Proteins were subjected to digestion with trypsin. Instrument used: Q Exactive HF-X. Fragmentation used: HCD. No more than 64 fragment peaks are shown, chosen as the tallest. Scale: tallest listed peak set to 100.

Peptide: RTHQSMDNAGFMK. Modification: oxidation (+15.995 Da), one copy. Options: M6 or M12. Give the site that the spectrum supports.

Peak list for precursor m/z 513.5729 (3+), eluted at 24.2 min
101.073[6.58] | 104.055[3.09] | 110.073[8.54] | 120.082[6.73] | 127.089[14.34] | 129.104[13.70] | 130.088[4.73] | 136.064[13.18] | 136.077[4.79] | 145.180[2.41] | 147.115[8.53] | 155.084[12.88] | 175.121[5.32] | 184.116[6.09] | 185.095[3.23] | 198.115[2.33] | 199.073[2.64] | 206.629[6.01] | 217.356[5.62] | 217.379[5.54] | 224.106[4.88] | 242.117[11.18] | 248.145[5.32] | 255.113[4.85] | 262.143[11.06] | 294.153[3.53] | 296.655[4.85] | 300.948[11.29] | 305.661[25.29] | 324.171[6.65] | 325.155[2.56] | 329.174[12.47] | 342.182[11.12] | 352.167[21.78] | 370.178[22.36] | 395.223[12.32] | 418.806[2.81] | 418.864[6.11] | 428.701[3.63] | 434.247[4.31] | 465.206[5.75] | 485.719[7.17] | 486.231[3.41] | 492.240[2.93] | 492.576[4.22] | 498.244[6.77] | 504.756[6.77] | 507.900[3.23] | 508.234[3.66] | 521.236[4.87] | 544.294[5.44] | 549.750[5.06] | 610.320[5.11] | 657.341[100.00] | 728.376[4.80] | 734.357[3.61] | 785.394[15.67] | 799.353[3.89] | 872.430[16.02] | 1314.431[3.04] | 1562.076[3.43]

The site of modification is M12; the peptide is RTHQSMDNAGFM(ox)K. Evidence: b8 2+ at 485.719, y4 at 498.244 and b10 2+ at 549.750. Fits M12. Does not fit M6.

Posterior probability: 0.99
Peaks accounted for:
101.07: imm(Q)
104.06: imm(M)
110.07: imm(H)
120.08: imm(F)
129.10: y1-H2O
130.09: y1-NH3
147.12: y1
198.12: b3 2+
262.14: b4 2+
294.15: y2
296.66: b5-H2O 2+
305.66: b5 2+
395.22: b3
428.70: b7 2+
434.25: y4-CH4SO
465.21: y8 2+
485.72: b8 2+
492.24: precursor-CH4SO 3+
492.58: precursor-CH4SO 3+ isotope
498.24: y4
507.90: precursor-NH3 3+
508.23: precursor-NH3 3+ isotope
521.24: b9 2+
549.75: b10 2+
610.32: b5
734.36: y7-CH4SO